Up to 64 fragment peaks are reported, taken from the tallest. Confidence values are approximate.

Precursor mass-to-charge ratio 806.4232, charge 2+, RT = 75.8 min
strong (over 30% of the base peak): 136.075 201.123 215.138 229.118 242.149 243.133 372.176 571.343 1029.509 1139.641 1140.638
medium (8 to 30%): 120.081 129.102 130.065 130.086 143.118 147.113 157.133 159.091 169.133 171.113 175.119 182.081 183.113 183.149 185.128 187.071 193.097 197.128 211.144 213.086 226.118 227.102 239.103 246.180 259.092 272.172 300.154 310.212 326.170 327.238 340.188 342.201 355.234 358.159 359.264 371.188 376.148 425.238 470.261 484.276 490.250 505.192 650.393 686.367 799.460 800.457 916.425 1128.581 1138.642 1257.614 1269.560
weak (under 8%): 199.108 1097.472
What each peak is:
y1-H2O 129.10
y1-NH3 130.09
y1 147.11
a2 157.13
b2 185.13
b3 242.15
y2 246.18
internal-GLE 300.15
internal-PDL 326.17
a4 327.24
internal-LEV 342.20
b4 355.23
y3 359.26
internal-PDLV 425.24
b5 484.28
y5 571.34
y6 686.37
y8 916.43
y9 1029.51
y10 1128.58
y11 1257.61
Matches:
* LAGLEVLN[Deamidated]DDPDLVK	95%
Formula: C71H118N16O26
Intensity explained: 33%
Bond coverage: 11 of 14
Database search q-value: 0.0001
Source protein: Tudor domain-containing protein 7 (Tdrd7, Q8K1H1)
Measured neutral mass: 1610.832 Da
Order taken from the database: L1-A2, N8-D9, P11-D12

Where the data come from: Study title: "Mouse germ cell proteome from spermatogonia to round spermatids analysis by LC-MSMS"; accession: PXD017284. Taxonomy: Mus musculus. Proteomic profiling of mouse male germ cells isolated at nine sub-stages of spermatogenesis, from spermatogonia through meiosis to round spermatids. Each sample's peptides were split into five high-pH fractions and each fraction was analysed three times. Recorded for this sample: material: male germ cells; time: round spermatids; fraction: fraction 1. Enzymatic digestion was performed using trypsin. Setup: Q Exactive HF, HCD.